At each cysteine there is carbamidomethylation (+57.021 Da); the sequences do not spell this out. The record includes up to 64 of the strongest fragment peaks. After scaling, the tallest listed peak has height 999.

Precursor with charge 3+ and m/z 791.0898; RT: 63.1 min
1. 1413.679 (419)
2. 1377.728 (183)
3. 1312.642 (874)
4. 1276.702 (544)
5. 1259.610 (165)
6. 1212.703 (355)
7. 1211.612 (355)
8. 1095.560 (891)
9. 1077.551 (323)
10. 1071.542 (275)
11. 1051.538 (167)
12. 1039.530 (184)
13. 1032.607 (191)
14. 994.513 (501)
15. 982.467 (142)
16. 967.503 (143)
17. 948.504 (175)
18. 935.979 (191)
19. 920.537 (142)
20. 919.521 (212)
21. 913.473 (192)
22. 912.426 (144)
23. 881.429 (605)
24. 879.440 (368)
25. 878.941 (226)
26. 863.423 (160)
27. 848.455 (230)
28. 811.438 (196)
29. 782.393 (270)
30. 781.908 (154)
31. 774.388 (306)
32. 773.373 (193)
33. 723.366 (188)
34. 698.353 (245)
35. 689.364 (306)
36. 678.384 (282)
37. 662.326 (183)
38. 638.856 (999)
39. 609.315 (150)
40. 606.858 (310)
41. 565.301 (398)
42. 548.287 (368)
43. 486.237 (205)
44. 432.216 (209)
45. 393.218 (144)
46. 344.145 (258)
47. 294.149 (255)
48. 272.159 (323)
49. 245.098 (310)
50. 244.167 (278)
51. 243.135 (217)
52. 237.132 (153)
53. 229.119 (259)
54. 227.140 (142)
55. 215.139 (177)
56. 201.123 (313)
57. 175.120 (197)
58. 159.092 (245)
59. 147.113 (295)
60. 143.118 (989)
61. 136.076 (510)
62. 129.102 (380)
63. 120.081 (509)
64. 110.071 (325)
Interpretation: HVGMIAGGTGITPM[+15.9949]LQLITAVM[+15.9949]K
Confidence: 99%
Modifications: oxidation on M14 and oxidation on M22
Theoretical neutral mass: 2370.2473 Da
Precursor mass error: +0.1 ppm
Explained intensity: 50%
Bonds covered: 13 of 22
Observed mass: 2370.248 Da
Ions assigned: {"immonium H": 110.071, "y1-H2O": 129.102, "y1": 147.113, "int. IT": 215.139, "b2": 237.132, "int. TGI": 272.159, "y2": 294.149, "y3": 393.218, "b10-H2O++": 432.216, "int. PM[+15.9949]LQ": 486.237, "b12++": 548.287, "y5": 565.301, "y11-CH4SO++": 606.858, "b6": 609.315, "y11++": 638.856, "y6": 678.384, "y12++": 689.364, "b8": 723.366, "b16-H2O++": 781.908, "b16-NH3++": 782.393, "b10-H2O": 863.423, "b10": 881.429, "y8": 919.521, "b11": 994.513, "y9": 1032.607, "b12-H2O": 1077.551, "b12": 1095.560, "y11-CH4SO": 1212.703, "y11": 1276.702, "y12": 1377.728}

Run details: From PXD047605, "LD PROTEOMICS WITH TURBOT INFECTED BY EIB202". Biological source: Scophthalmus maximus. Recorded for this sample: material: liver lipid droplets; time: 48 hours post-injection; treatment: PBS injection (control). The peptides result from digestion with trypsin. Data were collected with HCD fragmentation on Q Exactive HF.